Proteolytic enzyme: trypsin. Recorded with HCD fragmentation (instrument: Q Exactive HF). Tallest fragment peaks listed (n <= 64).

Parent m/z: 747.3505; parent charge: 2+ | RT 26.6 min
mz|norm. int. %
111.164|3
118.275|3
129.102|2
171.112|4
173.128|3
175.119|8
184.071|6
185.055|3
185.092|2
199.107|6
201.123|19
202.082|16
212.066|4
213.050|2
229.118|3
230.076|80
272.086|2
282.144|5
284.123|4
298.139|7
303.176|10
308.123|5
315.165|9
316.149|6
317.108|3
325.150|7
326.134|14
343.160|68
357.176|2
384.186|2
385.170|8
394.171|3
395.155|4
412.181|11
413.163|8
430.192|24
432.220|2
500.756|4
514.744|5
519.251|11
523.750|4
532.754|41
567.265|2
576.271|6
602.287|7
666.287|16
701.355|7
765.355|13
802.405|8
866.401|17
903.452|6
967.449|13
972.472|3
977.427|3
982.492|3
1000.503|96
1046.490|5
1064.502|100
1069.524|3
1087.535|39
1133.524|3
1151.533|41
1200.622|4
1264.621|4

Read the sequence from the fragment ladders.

Charge 2+ and m/z 747.3505 put the neutral mass of the precursor at 1492.686 Da.

We read the y series from the C-terminus, starting from water plus a proton (19.018):
y1 175.119: +156.101 = R
y? 303.176: +128.057 = a gap consistent with Q, or A + G
y? 432.220: +129.044 = E
y? 519.251: +87.031 = S
y? 666.287: +147.036 = M(+15.99)
y? 765.355: +99.068 = V
y? 866.401: +101.046 = T
y? 967.449: +101.048 = T
y? 1064.502: +97.053 = P
y? 1151.533: +87.031 = S
y? 1264.621: +113.088 = L/I
Delta mass, final y ion to intact peptide (MH+): 229.07 = a gap consistent with D + N

From the N-terminus, the b series, with one proton (1.007) as its origin:
b2 230.076: +229.069 = a gap consistent with D + N
b3 343.160: +113.084 = L/I
b4 430.192: +87.032 = S

From these steps alone: <gap 229.069>LSPTTVM[Oxidation]SE<gap 128.057>R. L stands for leucine or isoleucine, which have the same mass.

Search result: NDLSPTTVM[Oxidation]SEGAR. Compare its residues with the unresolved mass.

ND accounts for the 229.069 gap (calc. 229.070).
GA accounts for the 128.057 gap (calc. 128.059).
The whole peptide comes to 1492.683 Da, against 1492.686 measured.

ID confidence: 0.99
Annotated peaks: PT-CO internal 171.112; LS-CO internal 173.128; y1 175.119; SP internal 185.092; PT internal 199.107; LS internal 201.123; a2 202.082; b2-H2O 212.066; b2-NH3 213.050; DL internal 229.118; b2 230.076; DLS-H2O internal 298.139; y3 303.176; a3 315.165; DLS internal 316.149; b3-H2O 325.150; b3-NH3 326.134; b3 343.160; b4-H2O 412.181; b4-NH3 413.163; b4 430.192; y4 432.220; y10-CH4SO++ 500.756; y5 519.251; y10-H2O++ 523.750; y10++ 532.754; y11-H2O++ 567.265; y11++ 576.271; y6-CH4SO 602.287; y6 666.287; y7-CH4SO 701.355; y7 765.355; y8-CH4SO 802.405; y8 866.401; y9-CH4SO 903.452; y9 967.449; y10-CH4SO 1000.503; y10-H2O 1046.490; y10 1064.502; y11-CH4SO 1087.535; y11-H2O 1133.524; y11 1151.533; y12-CH4SO 1200.622; y12 1264.621